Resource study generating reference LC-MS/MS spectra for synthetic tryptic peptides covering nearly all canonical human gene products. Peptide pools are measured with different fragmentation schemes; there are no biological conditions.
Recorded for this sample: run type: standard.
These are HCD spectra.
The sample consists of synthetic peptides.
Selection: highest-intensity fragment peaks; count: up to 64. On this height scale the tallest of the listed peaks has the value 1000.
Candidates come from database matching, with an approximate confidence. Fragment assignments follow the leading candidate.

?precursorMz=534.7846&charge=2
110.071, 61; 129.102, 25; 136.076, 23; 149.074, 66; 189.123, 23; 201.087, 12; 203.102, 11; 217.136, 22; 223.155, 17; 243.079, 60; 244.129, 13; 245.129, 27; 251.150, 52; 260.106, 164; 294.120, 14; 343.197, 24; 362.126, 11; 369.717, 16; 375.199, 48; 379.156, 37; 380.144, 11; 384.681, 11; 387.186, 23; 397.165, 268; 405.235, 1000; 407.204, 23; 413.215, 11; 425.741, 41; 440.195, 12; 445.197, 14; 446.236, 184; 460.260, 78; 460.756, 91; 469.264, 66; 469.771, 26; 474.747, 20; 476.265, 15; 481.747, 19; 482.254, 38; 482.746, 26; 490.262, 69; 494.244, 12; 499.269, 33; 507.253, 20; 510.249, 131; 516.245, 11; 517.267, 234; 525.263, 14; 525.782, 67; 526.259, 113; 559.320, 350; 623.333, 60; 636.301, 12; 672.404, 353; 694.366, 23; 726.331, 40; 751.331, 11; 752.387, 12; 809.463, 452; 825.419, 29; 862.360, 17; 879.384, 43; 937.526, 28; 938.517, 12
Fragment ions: 375.199 is y3 +REA, 446.236 is y4 +A, 559.320 is y5 +I, 672.404 is y6 +L, 809.463 is y7 +H, 405.235 is y7++, 937.526 is y8 +Q, 469.264 is y8++, 260.106 is b2 +MQ, 397.165 is b3 +H, 510.249 is b4 +L, 623.333 is b5 +I, 694.366 is b6 +A, 425.741 is b7++ +R, 490.262 is b8++ +E, 201.087 is y2-H2O, 460.260 is y8-H2O++, 460.756 is y8-NH3++, 243.079 is b2-NH3, 379.156 is b3-H2O, 481.747 is b8-NH3++, 482.254 is a4, 525.782 is precursor-H2O++, 223.155 is int HL-CO, 251.150 is int HL, 110.071 is H immonium
Sequence: MQHLIAREA
Match confidence: 99%
Chemical formula: C45H77N15O13S; Error: +0.0 ppm; Matched intensity: 78%; Cleavages seen: 8 of 8; Observed mass: 1067.555 Da